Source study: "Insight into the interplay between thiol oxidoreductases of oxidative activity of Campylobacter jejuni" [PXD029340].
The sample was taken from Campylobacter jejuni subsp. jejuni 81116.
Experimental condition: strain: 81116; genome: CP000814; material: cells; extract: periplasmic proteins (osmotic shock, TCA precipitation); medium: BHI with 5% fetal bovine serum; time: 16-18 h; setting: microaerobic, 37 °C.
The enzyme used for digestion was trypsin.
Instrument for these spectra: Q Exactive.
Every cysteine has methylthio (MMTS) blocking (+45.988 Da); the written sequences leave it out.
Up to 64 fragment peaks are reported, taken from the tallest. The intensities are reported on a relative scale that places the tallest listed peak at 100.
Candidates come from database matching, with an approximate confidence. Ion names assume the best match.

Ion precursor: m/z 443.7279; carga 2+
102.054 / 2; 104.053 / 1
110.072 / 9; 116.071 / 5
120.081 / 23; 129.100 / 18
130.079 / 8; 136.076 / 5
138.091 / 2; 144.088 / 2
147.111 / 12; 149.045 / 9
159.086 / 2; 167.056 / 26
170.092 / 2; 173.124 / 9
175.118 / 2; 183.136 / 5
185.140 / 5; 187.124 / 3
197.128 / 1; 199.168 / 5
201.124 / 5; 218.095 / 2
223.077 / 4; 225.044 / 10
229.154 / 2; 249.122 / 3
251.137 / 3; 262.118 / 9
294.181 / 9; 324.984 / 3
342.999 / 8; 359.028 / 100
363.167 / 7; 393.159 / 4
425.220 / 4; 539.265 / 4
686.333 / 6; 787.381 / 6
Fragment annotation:
147.11 y1
294.18 y2
425.22 y3
539.27 y4
686.33 y5
787.38 y6
201.12 b2
363.17 internal TFN
393.16 internal FNM
104.05 Imm-M
120.08 Imm-F
Sequence: VTFNMFK (very strong)
PTMs: none
Elemental formula: C42H63N9O10S
Calculated monoisotopic mass: 885.4419 Da
Share of listed intensity explained: 23%
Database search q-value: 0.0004
Protein: Probable malate:quinone oxidoreductase (mqo, P56954)
Protein's organism: Campylobacter jejuni
Observed mass: 885.441 Da